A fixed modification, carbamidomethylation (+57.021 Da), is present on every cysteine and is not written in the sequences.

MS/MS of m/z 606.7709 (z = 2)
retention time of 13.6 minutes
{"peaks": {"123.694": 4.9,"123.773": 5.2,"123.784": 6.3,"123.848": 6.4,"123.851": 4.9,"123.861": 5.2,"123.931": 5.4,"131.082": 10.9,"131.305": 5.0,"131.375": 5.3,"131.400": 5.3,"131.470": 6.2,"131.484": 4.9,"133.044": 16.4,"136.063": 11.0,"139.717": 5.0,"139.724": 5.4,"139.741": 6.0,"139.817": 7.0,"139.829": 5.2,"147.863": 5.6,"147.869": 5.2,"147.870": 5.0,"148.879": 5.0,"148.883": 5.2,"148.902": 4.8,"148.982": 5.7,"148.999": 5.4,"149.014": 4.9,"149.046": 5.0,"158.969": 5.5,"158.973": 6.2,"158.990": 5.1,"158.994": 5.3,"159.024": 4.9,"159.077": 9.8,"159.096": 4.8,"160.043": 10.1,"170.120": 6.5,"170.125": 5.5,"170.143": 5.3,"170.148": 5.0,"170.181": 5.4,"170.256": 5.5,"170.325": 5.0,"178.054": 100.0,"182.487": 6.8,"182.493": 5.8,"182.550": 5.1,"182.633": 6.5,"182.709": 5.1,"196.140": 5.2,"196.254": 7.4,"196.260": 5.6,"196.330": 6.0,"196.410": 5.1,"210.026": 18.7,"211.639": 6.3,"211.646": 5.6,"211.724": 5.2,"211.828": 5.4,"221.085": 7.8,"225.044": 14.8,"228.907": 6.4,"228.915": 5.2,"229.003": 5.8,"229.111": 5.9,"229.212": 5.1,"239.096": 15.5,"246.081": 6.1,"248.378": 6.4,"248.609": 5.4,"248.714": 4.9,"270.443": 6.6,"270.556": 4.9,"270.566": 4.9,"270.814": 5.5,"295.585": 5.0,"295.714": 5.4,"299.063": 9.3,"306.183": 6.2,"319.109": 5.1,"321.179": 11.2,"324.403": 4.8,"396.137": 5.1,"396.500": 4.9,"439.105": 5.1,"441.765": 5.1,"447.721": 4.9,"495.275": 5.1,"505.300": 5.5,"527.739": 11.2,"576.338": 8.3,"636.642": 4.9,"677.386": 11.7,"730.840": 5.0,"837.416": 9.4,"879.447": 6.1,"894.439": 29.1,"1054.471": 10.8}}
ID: SACGCTAALSSK
Reliability: 0.99
Competing matches: none
Modifications: only the fixed ones; Cleavages seen: 7 of 11; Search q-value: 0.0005; Taxon: Kuenenia stuttgartiensis; Measured neutral mass: 1211.527 Da
Identified fragments: 894.44 = y9 | 133.04 = immonium C(cam) | 677.39 = y7 | 527.74 = y10++ | 321.18 = y3 | 131.08 = a2 | 1054.47 = y10 | 159.08 = b2 | 837.42 = y8 | 576.34 = y6 | 505.30 = y5 | 319.11 = b3 | 447.72 = y9++

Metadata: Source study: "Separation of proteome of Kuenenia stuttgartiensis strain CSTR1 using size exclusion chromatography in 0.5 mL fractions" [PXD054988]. Material from Candidatus Kuenenia stuttgartensis was analysed. Sample conditions: run type: fraction series; strain: CSTR1; material: cell extract; extract: size exclusion fraction F17 (0.5 mL); fraction: F17. Protease: trypsin. MS/MS on Orbitrap Fusion, fragmentation by HCD.